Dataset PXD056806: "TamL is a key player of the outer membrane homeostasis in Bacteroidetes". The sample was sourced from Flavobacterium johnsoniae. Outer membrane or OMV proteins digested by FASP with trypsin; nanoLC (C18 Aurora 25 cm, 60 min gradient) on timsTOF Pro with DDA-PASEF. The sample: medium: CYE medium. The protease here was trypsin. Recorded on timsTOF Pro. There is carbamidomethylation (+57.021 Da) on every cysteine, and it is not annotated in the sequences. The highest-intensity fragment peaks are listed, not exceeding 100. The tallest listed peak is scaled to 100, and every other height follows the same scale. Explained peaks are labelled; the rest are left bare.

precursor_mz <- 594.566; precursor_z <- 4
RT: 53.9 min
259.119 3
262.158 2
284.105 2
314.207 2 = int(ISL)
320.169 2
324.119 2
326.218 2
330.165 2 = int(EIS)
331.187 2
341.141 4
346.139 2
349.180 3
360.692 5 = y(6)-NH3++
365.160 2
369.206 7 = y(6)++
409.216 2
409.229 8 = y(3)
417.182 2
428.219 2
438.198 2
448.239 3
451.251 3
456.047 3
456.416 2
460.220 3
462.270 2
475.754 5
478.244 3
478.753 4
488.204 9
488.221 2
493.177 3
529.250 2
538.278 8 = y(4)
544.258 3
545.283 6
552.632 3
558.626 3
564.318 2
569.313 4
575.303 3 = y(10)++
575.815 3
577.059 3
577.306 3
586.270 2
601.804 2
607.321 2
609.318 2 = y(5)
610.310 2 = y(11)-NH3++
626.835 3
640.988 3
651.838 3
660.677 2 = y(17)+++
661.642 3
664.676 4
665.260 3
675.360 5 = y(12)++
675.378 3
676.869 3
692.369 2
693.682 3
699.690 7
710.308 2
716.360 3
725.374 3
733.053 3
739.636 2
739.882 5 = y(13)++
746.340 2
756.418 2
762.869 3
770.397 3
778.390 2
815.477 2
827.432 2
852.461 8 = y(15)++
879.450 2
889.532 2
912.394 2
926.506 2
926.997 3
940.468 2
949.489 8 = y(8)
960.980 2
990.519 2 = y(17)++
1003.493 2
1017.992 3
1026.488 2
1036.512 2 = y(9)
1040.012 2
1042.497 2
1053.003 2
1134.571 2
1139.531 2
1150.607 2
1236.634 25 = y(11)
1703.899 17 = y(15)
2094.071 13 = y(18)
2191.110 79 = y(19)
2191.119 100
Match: ALPNEFPKEISLSPDKAEHPR
Conf.: almost certain, 99%
Modified residues: none
Elemental formula: C106H167N29O33
Theoretical neutral mass: 2374.2281 Da
Matched intensity: 40%
Cleavages seen: 14 of 20
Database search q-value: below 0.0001
Order not shown by the fragments: A1-L2, E5-F6, P7-K8, P14-D15, H19-R21